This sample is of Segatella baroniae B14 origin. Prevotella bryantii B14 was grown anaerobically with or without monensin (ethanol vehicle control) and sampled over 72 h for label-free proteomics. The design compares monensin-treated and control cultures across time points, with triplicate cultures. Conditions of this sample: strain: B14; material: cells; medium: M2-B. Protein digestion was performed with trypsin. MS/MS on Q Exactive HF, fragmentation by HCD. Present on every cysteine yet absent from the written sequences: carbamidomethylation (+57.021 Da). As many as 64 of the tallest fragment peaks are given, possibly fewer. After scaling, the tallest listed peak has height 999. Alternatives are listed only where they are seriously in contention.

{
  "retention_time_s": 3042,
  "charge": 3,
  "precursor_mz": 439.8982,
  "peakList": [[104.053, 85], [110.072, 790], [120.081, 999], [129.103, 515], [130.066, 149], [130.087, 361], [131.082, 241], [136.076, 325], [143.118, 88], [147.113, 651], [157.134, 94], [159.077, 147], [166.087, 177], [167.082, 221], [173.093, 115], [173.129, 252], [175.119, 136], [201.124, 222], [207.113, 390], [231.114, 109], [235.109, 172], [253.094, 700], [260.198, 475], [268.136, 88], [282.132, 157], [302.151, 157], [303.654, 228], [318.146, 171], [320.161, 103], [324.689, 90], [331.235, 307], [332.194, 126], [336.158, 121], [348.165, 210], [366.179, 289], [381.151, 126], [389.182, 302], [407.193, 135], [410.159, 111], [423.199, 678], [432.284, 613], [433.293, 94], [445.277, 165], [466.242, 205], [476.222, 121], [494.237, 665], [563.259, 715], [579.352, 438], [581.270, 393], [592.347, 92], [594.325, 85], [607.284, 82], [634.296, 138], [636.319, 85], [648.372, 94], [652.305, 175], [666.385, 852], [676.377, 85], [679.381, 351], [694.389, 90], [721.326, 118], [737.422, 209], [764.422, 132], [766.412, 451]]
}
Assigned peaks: 147.113 y1 +K, 260.198 y2 +L, 331.235 y3 +A, 432.284 y4 +T, 579.352 y5 +F, 666.385 y6 +S, 737.422 y7 +A, 253.094 b2 +HD, 366.179 b3 +I, 423.199 b4 +G, 494.237 b5 +A, 581.270 b6 +S, 652.305 b7 +A, 129.103 y1-H2O, 130.087 y1-NH3, 648.372 y6-H2O, 324.689 y6-H2O^2, 348.165 b3-H2O, 476.222 b5-H2O, 563.259 b6-H2O, 282.132 b6-H2O^2, 634.296 b7-H2O, 721.326 b8-H2O, 466.242 a5, 131.082 internal AS-CO, 159.077 internal AS, 173.093 internal TA, 207.113 internal SF-CO, 235.109 internal SF, 302.151 internal FTA-H2O, 318.146 internal SFT-H2O, 320.161 internal FTA, 336.158 internal SFT, 407.193 internal ASFT, 110.072 imm(H), 120.081 imm(F)
Plausible peptides:
* HDIGASASFTALK | secure, 99%
Chemical formula: C58H92N16O19 | Monoisotopic mass: 1316.6725 Da | Error: +0.2 ppm | Intensity explained: 74% | Cleavages seen: 11 of 12 | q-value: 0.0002 | Organism: Segatella baroniae | Observed mass: 1316.673 Da | Residues whose order the peaks leave open: H1-D2